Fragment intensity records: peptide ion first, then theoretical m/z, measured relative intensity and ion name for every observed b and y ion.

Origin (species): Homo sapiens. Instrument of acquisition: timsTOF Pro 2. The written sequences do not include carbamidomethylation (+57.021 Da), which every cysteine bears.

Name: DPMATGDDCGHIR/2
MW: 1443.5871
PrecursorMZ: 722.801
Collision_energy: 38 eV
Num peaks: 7
344.127 100 b3
415.165 70 b4
642.314 37 y5
803.288 44 b8
929.389 75 y8
1030.437 28 y9
1101.474 71 y10

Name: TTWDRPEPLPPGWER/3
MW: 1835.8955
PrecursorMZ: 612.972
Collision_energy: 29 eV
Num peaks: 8
371.188 59 y6++
547.262 29 y4
644.315 100 y5
660.310 46 b5
741.368 44 y6
817.907 59 y13++
951.505 23 y8
1096.542 32 b9

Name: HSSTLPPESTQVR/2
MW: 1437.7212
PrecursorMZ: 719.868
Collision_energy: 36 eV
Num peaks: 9
413.178 56 b4
526.262 60 b5
623.315 51 b6
720.367 86 b7
816.421 64 y7
913.474 100 y8
1026.558 7 y9
1214.638 57 y11
1301.670 50 y12

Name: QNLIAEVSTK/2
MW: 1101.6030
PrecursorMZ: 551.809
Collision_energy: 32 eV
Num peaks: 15
243.109 8 b2
248.160 5 y2
335.193 14 y3
356.193 11 b3
434.261 36 y4
469.277 6 b4
540.314 7 b5
563.304 40 y5
634.341 100 y6
669.357 6 b6
747.425 49 y7
768.425 5 b7
860.509 30 y8
956.505 6 b9
974.552 14 y9

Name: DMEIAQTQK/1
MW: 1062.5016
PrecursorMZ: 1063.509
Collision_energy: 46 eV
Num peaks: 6
376.219 100 y3
489.201 91 b4
504.278 37 y4
575.315 16 y5
789.345 8 b7
817.441 45 y7

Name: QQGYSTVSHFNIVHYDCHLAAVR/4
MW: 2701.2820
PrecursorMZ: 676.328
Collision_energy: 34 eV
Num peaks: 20
333.706 100 y6++
413.721 90 y7++
416.262 44 y4
529.346 87 y5
552.766 83 y9++
621.296 57 y10++
666.405 34 y6
670.830 82 y11++
784.394 67 y13++
826.435 27 y7
851.389 52 b8
857.928 58 y14++
926.457 19 y15++
941.462 55 y8
969.973 57 y16++
1019.507 24 y17++
1104.526 62 y9
1113.547 51 y19++
1340.653 49 y11
1453.737 35 y12

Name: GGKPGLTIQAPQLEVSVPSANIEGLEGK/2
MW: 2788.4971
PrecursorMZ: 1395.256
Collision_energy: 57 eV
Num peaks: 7
632.325 100 y6
859.452 69 y8
923.531 74 b10
1114.574 82 y11
1213.642 10 y12
1261.726 68 b13
1399.743 86 y14

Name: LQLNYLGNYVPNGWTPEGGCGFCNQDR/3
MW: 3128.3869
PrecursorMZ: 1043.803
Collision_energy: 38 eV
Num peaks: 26
528.703 46 y8++
532.247 33 y4
557.214 29 y9++
585.724 18 y10++
632.340 31 b5
692.278 24 y5
698.772 100 y12++
745.424 30 b6
749.296 30 y13++
802.446 24 b7
839.346 9 y6
870.846 25 y15++
896.368 21 y7
927.868 37 y16++
976.394 49 y17++
1025.928 28 y18++
1056.399 15 y8
1079.552 35 b9
1113.420 16 y9
1170.442 16 y10
1178.620 30 b10
1192.992 11 y21++
1275.673 23 b11
1396.537 18 y12
1446.738 23 b13
1497.585 15 y13

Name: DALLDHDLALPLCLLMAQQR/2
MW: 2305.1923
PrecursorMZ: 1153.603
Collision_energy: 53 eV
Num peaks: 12
431.236 46 y3
633.314 30 y5
665.325 30 b6
746.398 47 y6
780.352 48 b7
859.482 32 y7
893.436 72 b8
964.473 100 b9
1077.557 60 b10
1229.649 49 y10
1413.771 30 y12
1641.881 70 y14

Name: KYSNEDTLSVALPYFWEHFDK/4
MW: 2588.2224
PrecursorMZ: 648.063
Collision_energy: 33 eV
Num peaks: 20
409.208 48 y3
419.682 88 b7++
476.225 78 b8++
504.732 54 y7++
546.267 98 y4
622.283 28 b5
634.790 61 y9++
675.310 26 y5
691.332 100 y10++
737.310 98 b6
819.901 42 y13++
838.358 43 b7
861.389 51 y6
951.442 40 b8
1008.457 22 y7
1022.489 37 b17++
1038.474 25 b9
1171.521 52 y8
1208.579 50 b11
1268.573 35 y9

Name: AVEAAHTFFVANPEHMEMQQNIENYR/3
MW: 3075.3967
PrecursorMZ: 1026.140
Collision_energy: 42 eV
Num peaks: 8
579.289 51 b6
808.395 34 y6
827.405 6 b8
909.898 100 y14++
936.453 45 y7
1051.973 49 y17++
1064.512 66 y8
1073.542 34 b10

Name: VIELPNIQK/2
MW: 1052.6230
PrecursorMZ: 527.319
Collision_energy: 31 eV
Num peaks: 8
275.171 37 y2
342.202 47 b3
388.255 69 y3
502.298 100 y4
599.351 75 y5
712.435 93 y6
841.478 56 y7
954.562 48 y8

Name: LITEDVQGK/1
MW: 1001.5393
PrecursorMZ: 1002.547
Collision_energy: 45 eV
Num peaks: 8
332.193 78 y3
431.261 86 y4
546.288 50 y5
572.293 100 b5
671.361 68 b6
675.331 88 y6
776.378 96 y7
856.441 63 b8